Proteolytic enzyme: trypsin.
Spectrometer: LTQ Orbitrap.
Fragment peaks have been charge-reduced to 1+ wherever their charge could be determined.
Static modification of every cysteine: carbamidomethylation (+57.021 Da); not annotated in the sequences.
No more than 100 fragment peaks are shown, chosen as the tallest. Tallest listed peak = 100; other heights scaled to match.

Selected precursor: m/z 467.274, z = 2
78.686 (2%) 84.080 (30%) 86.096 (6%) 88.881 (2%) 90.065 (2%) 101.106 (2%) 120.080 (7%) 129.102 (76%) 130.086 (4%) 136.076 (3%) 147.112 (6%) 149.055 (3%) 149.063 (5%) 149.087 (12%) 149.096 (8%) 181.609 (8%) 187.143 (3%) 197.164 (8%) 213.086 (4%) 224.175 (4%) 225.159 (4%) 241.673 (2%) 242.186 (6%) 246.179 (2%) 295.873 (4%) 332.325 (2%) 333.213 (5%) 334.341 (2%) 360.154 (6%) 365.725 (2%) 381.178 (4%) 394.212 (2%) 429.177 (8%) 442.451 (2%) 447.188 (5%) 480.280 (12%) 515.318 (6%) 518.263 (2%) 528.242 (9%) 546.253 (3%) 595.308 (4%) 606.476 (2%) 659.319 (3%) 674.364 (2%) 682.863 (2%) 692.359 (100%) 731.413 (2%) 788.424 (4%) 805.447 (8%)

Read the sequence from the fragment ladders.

The precursor at m/z 467.274, charge 2+, has a neutral mass of 932.533 Da.

y series, read from the C-terminus, beginning at water plus a proton (19.018):
y1 147.112: +128.094 = K
y2 246.179: +99.067 = V
y3 333.213: +87.034 = S
y4 480.280: +147.067 = F
y5 595.308: +115.028 = D
y6 692.359: +97.051 = P
y7 805.447: +113.088 = L/I
How far from the last y ion to MH+? 128.09 = K

Matched peptide: KLPDFSVK. Calculated mass: 932.533 Da. These steps cannot tell L from I.

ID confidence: almost certain
Fragment ions: y_1 147.112 | y_2 246.179 | y_3 333.213 | y_4 480.280 | y_5 595.308 | y_6 692.359 | y_7 805.447 | b_2 242.186 | y_1-H2O 129.102 | y_1-NH3 130.086 | y_7-NH3 788.424 | b_2-H2O 224.175 | b_2-NH3 225.159 | a_1 101.106 | int PD 213.086 | int PDF 360.154 | int PDFS 447.188 | int PDFSV 546.253 | Imm-K-NH3 84.080 | Imm-L/I 86.096 | Imm-F 120.080